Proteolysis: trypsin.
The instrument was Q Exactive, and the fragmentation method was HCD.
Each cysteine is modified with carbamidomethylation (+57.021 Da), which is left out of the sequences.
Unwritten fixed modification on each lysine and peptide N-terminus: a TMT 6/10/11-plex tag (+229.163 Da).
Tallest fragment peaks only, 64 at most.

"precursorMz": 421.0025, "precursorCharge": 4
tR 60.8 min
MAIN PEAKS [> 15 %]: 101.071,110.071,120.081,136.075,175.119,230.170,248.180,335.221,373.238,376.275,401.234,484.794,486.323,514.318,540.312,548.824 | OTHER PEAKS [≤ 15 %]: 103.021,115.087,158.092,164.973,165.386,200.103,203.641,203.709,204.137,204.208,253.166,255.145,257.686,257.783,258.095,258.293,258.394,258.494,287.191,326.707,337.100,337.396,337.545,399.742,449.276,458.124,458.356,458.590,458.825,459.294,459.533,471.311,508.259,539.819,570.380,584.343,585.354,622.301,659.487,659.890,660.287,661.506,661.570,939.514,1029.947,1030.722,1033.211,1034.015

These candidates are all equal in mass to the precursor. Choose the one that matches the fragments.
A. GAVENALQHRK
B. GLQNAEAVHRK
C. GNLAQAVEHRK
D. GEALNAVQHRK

C - GNLAQAVEHRK.

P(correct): 0.99
Peaks accounted for: {"Imm-Q": 101.071, "Imm-H": 110.071, "int(AQ)": 200.103, "tag ion": 230.170, "b1": 287.191, "y3-17^2": 326.707, "y3^2": 335.221, "a2": 373.238, "y1": 376.275, "y4^2": 399.742, "b2": 401.234, "y5^2": 449.276, "y6^2": 484.794, "a3": 486.323, "b3": 514.318, "y7-18^2": 539.819, "y7-17^2": 540.312, "y7^2": 548.824, "y8^2": 584.343, "b4": 585.354}